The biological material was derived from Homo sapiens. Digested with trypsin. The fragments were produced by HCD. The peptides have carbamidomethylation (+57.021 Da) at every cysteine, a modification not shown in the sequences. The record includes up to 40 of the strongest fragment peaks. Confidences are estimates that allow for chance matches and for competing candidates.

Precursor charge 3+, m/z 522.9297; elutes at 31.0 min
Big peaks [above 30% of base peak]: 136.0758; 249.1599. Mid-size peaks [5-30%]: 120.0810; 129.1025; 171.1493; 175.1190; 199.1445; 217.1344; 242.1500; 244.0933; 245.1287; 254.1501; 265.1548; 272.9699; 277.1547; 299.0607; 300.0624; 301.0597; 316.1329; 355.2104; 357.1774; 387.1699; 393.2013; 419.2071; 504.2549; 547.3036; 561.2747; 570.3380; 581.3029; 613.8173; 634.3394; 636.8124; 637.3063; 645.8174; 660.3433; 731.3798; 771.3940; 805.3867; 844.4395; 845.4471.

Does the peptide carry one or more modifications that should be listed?
Yes, it bears oxidation on M11.

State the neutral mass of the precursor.
The m/z less the proton mass (1.00728), all multiplied by 3, is 1565.767 Da.

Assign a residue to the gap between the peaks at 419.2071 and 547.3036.
Taking the difference yields 128.0965, in agreement with lysine (K), residue mass 128.0950.

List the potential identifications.
YIENIYHSKPM(+15.99)R
ID confidence: almost certain, 99%

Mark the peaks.
| m/z | ion |
|---|---|
| 136.0758 | imm. Y |
| 175.1190 | y1 |
| 244.0933 | int. EN |
| 249.1599 | a2 |
| 277.1547 | b2 |
| 355.2104 | y3-CH4SO |
| 357.1774 | int. IEN |
| 419.2071 | y3 |
| 547.3036 | y4 |
| 570.3380 | y5-CH4SO |
| 613.8173 | y10-CH4SO++ |
| 634.3394 | y5 |
| 636.8124 | y10-H2O++ |
| 637.3063 | y10-NH3++ |
| 645.8174 | y10++ |
| 771.3940 | y6 |

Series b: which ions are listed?
b2.

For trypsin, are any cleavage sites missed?
None present.

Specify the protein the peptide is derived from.
Disintegrin and metalloproteinase domain-containing protein 2 (ADAM2, Q99965), residues 675 to 686.

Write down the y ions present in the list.
y1, y3, y4, y5, y6 and y10.